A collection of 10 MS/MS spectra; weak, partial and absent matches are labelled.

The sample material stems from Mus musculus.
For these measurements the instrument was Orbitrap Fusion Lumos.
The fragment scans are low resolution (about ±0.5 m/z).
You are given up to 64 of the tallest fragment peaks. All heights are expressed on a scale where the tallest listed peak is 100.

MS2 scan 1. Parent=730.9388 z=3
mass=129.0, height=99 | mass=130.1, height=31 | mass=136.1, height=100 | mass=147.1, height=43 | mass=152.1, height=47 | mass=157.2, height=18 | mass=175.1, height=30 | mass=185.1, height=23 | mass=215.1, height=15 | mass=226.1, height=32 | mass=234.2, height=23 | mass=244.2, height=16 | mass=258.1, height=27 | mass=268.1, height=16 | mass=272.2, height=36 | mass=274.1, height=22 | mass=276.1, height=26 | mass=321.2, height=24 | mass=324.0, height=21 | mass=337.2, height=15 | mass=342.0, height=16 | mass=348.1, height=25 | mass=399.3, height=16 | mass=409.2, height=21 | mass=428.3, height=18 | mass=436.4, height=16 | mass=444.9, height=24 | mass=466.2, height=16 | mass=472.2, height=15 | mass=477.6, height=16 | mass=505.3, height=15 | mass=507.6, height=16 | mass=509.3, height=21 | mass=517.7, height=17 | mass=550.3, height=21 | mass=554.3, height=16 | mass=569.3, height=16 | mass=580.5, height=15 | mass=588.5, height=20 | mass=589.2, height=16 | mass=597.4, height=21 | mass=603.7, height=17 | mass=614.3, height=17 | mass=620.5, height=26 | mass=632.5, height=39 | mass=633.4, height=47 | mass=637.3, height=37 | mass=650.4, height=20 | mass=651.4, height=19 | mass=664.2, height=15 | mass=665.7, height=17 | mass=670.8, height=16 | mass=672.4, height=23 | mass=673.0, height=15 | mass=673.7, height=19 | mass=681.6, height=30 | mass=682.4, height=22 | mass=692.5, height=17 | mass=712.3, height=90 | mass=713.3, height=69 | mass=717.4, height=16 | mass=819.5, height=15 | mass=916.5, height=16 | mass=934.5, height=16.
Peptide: KYDDDIS[Phospho]PSEDKDS[Phospho]DSSK
Assignment confidence: fairly high
Next best: KYDDDISPS[Phospho]EDKDS[Phospho]DSSK - very low
Peak labels (top candidate): y(1) (147.1), y(2) (234.2), y(3) (321.2), y(4) (436.4), b(5) (637.3), b(11)^2+ (673.7), y(1)-H2O (129.0), b(2)-H2O (274.1), b(8)-H3PO4 (916.5), y(5)-H3PO4 or b(4)-NH3 (505.3), imm(Y) (136.1)

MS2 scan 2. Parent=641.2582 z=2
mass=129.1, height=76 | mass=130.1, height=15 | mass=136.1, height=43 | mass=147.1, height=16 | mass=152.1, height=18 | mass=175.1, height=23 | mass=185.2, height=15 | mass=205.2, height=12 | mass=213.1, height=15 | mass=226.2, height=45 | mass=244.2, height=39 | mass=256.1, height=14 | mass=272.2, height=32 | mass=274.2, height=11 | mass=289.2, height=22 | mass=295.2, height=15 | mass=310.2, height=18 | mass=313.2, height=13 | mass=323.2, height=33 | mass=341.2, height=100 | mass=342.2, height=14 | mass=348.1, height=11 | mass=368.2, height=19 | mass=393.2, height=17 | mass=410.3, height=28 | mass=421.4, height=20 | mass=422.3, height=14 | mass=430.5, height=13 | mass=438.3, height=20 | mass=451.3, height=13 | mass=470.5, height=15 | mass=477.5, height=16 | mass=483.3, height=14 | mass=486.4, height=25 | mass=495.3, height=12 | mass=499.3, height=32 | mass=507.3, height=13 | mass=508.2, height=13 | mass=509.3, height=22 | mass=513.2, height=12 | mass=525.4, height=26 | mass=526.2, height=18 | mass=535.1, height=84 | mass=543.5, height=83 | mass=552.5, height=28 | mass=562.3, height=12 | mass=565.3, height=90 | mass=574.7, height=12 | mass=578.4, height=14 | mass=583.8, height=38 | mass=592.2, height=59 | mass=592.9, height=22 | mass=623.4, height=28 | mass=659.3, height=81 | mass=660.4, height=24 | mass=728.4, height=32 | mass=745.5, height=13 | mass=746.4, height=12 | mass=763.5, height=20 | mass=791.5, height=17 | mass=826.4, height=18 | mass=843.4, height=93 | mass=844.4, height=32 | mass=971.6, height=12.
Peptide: DPKDS[Phospho]PGSENR
Assignment confidence: high
Peak labels: y(1) (175.1), y(2) (289.2), y(5) (562.3), y(6) (659.3), y(7) (826.4), y(10)^2+ (583.8), b(2) (213.1), b(3) (341.2), b(5) (623.4), y(2)-NH3 (272.2), y(7)-H3PO4 (728.4), y(8)-H3PO4 (843.4), y(9)-H3PO4 (971.6), y(9)-H3PO4^2+ (486.4), b(3)-H2O (323.2), b(4)-H2O (438.3), b(5)-H3PO4 (525.4), a(2) (185.2), a(3) (313.2), y(10)-H3PO4^2+ or y(9)^2+ (535.1), precursor-H3PO4^2+ (592.2), y(6) isotope (660.4), y(8)-H3PO4 isotope (844.4)

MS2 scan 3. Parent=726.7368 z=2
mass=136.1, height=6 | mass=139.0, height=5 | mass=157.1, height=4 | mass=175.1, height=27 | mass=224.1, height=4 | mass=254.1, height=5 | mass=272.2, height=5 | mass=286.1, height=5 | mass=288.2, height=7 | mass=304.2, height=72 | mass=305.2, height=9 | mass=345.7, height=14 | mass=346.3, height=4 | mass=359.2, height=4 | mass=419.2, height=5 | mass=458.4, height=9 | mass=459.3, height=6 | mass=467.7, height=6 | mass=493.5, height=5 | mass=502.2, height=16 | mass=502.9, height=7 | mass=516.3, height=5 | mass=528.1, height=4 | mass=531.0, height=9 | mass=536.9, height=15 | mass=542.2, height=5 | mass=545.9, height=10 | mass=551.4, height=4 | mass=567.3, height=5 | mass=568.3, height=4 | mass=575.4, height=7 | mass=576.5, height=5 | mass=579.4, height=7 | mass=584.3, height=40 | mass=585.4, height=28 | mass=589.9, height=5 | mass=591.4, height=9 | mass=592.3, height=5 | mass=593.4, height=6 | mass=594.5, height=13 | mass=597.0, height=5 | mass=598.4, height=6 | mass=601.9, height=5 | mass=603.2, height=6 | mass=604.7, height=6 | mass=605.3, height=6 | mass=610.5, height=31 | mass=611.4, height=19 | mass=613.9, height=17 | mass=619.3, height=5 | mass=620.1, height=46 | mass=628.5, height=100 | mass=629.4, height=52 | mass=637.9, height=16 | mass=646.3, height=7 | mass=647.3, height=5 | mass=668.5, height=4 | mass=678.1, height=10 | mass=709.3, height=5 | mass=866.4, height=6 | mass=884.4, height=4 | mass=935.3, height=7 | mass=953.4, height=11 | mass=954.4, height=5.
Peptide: S[Phospho]PSS[Phospho]EDDRDER
Assignment confidence: medium
Next best: SPS[Phospho]S[Phospho]EDDRDER - very low
Peak labels (top candidate): y(1) (175.1), y(2) (304.2), y(3) (419.2), y(4) (575.4), y(5)^2+ (345.7), y(1)-H2O (157.1), y(9)-H3PO4^2+ (545.9), y(10)-H3PO4^2+ (594.5), b(3)-H3PO4 (254.1), y(8)-H3PO4^2+ or b(4)-NH3 (502.2), precursor-H3PO4^2+ (678.1)

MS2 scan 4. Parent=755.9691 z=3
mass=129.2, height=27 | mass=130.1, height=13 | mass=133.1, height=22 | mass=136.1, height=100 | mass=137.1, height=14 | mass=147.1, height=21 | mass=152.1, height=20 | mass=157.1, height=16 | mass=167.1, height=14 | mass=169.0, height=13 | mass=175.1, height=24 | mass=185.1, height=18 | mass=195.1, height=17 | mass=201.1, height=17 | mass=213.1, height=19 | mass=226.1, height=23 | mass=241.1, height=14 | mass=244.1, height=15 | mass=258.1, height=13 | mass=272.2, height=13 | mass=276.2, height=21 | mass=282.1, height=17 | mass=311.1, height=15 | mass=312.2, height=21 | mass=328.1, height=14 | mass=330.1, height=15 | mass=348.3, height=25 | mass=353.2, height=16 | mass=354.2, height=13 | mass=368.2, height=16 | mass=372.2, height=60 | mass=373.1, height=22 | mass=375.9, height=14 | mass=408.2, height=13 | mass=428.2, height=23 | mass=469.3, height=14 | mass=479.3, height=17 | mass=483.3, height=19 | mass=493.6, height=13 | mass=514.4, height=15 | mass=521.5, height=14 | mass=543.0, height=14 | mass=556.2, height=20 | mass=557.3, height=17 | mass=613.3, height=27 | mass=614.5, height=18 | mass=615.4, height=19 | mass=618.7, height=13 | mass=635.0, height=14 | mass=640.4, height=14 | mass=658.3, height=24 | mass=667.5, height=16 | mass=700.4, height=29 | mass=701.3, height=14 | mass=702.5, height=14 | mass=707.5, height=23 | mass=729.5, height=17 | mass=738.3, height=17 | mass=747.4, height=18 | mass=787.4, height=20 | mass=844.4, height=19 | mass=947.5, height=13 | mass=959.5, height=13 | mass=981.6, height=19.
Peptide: unknown

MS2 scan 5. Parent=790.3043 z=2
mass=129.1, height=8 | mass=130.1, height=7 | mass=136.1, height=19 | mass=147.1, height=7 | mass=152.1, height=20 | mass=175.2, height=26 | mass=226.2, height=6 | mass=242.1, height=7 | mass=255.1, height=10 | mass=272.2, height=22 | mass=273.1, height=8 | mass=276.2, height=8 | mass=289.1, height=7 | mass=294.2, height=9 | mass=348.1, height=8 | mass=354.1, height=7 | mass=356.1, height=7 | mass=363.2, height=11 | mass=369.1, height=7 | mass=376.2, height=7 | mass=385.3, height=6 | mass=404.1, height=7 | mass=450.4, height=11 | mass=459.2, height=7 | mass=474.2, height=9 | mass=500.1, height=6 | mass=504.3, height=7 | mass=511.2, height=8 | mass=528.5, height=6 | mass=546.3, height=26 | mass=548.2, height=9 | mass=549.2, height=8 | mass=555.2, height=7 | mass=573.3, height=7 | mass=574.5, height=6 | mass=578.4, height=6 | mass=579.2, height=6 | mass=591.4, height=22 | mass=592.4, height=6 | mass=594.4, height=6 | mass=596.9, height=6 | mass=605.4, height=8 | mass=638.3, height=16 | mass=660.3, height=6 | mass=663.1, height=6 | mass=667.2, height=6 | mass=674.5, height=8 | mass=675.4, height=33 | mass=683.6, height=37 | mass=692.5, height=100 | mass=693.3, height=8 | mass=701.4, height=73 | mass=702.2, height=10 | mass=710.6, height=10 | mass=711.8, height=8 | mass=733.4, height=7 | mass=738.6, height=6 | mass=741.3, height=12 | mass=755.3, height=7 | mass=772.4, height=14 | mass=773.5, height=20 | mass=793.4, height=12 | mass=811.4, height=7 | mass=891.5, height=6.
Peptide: unknown

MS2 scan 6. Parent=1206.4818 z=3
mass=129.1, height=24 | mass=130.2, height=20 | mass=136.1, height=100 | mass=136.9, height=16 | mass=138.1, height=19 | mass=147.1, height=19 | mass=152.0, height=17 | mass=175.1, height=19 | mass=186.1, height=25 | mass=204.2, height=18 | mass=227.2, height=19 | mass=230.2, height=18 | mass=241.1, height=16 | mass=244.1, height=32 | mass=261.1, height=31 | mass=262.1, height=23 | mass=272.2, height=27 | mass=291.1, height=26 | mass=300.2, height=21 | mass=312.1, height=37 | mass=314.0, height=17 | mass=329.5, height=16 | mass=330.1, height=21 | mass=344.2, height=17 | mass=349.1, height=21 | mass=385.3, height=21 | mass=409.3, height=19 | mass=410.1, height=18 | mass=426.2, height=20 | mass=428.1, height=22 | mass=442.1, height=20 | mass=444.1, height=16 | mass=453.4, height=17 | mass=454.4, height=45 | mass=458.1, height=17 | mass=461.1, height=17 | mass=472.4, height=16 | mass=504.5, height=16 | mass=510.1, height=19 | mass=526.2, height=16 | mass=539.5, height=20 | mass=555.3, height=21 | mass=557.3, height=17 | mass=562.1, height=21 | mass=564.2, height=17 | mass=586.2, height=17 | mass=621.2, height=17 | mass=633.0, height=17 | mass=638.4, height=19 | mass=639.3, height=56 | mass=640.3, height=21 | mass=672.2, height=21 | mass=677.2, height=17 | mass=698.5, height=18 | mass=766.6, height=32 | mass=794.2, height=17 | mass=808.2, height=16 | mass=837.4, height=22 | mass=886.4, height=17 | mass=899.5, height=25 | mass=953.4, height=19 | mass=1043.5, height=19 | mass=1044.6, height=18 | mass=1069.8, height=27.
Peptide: unidentified

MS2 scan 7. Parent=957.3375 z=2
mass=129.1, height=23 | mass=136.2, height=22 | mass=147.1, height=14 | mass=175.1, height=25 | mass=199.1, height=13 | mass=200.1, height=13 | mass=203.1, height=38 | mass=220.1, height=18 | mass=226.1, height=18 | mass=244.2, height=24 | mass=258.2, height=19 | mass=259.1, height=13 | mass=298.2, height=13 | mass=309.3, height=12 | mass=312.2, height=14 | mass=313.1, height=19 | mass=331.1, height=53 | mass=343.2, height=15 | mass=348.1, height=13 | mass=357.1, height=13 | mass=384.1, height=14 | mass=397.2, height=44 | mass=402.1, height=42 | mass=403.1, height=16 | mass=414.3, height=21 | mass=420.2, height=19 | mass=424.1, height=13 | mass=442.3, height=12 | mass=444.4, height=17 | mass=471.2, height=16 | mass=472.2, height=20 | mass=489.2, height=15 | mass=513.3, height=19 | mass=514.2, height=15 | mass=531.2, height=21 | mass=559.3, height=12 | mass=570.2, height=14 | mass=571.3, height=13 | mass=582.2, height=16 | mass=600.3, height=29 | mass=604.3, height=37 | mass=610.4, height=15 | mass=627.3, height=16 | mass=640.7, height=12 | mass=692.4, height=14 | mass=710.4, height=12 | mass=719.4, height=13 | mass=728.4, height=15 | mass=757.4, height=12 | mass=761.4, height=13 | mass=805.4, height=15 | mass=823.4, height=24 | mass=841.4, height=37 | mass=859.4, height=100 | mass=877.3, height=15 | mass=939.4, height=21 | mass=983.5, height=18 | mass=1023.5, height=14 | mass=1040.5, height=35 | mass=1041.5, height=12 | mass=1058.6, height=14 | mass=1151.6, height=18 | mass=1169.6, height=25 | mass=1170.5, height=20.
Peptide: unknown

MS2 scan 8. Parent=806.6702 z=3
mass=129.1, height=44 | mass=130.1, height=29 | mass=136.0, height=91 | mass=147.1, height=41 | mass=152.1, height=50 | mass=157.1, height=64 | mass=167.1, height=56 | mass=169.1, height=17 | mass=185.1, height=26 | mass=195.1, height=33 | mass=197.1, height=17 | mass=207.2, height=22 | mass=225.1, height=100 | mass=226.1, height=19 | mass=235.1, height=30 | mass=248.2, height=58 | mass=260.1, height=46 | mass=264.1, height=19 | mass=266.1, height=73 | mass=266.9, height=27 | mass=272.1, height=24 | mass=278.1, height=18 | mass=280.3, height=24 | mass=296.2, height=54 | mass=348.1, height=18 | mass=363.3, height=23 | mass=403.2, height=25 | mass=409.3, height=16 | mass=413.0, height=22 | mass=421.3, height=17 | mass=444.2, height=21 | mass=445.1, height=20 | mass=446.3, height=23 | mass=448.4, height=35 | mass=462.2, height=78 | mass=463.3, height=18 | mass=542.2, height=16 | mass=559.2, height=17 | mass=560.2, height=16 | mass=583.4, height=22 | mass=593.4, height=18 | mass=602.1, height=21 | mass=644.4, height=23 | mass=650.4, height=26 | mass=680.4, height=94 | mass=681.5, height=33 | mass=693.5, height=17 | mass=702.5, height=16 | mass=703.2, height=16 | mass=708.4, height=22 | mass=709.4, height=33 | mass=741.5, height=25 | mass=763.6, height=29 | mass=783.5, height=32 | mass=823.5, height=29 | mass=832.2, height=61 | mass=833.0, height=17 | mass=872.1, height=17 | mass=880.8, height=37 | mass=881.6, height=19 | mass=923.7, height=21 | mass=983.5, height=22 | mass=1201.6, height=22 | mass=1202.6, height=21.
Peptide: HSAPS[Phospho]PPVS[Phospho]VGS[Phospho]EEHPHSVLK
Assignment confidence: high
Peak labels: y(1) (147.1), y(2) (260.1), y(4) (446.3), y(5) (583.4), y(6) (680.4), y(11)^2+ (650.4), y(13)^2+ (783.5), y(18)^3+ (708.4), b(2) (225.1), b(3) (296.2), y(1)-H2O (129.1), y(11)-H3PO4 (1201.6), b(2)-H2O (207.2), b(3)-H2O (278.1), b(5)-H3PO4 (462.2), b(5)-H2O (542.2), b(6)-H3PO4 (559.2), b(6)-H3PO4^2+ (280.3), a(2) or b(4)^2+ (197.1), b(5)-H3PO4 isotope (463.3), y(6) isotope (681.5)

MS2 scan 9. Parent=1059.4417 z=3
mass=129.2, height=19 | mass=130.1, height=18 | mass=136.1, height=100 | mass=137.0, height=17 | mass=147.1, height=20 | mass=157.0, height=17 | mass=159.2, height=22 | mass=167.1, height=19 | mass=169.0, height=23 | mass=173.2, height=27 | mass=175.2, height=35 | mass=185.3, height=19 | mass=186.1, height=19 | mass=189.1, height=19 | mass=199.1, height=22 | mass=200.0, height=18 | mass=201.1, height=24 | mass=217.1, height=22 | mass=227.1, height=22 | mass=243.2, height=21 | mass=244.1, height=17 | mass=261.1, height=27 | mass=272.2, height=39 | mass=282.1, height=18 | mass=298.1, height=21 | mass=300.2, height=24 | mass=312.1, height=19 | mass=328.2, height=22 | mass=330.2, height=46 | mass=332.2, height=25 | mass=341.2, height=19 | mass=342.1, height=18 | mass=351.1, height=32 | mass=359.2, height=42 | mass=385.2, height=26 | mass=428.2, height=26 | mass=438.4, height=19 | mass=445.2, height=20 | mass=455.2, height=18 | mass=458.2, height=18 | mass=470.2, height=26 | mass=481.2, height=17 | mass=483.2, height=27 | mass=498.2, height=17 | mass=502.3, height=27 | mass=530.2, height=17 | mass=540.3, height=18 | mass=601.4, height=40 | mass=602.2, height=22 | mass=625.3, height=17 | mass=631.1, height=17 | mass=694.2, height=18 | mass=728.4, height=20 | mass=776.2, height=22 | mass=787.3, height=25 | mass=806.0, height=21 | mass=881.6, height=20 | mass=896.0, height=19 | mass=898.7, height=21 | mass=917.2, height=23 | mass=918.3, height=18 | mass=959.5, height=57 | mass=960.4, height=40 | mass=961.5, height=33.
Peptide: no reliable match

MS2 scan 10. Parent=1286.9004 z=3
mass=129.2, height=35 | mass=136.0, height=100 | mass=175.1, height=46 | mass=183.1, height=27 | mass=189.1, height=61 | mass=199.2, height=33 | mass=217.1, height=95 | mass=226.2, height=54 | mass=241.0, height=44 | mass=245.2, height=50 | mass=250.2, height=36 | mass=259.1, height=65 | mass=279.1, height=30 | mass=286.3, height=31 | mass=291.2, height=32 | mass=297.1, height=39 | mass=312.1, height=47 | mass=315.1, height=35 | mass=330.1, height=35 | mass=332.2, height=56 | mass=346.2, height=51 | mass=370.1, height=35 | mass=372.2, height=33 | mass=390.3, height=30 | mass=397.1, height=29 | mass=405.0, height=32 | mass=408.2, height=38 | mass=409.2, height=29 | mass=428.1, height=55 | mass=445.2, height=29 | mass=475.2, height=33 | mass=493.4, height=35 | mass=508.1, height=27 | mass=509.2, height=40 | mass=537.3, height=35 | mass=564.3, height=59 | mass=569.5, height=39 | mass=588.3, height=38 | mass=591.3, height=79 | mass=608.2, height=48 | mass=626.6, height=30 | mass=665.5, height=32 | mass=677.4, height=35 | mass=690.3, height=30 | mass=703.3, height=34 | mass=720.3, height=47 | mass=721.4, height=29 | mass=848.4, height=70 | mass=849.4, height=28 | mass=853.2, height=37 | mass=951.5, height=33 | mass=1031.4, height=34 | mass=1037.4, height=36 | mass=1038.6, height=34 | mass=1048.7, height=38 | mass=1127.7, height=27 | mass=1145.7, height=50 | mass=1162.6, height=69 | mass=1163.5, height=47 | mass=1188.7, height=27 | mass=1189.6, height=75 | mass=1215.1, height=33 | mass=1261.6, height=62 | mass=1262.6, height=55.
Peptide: not identified